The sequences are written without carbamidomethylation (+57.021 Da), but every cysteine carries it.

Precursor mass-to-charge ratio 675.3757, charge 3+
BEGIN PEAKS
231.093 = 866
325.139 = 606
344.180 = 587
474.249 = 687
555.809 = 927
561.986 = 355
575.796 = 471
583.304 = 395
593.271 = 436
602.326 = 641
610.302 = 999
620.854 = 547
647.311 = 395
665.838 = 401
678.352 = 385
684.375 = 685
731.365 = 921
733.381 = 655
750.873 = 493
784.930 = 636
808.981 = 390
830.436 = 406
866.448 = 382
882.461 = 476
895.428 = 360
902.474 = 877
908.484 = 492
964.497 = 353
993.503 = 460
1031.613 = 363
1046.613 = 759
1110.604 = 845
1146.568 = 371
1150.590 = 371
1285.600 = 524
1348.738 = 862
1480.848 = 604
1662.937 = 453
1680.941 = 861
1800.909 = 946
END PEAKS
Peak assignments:
1110.604  y10
555.809  y10 2+
684.375  y12 2+
1680.941  y15
344.180  b3
610.302  y6-CH4SO
882.461  y8-H2O
1046.613  y10-CH4SO
1662.937  y15-H2O
Hits:
* TEILSLEKPLLLHTGM(+15.99)GR (low, 60%)
Measured neutral mass: 2023.105 Da

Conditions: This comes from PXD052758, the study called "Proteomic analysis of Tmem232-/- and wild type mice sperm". Species: Mus musculus. Sample details: material: sperm from caudal epididymis; time: 8 weeks old; multiplexed genotypes: Tmem232 knockout and wild type. Proteolysis was carried out with trypsin. The instrument was timsTOF Pro. The software merged each recognised isotope cluster into one peak at charge 1.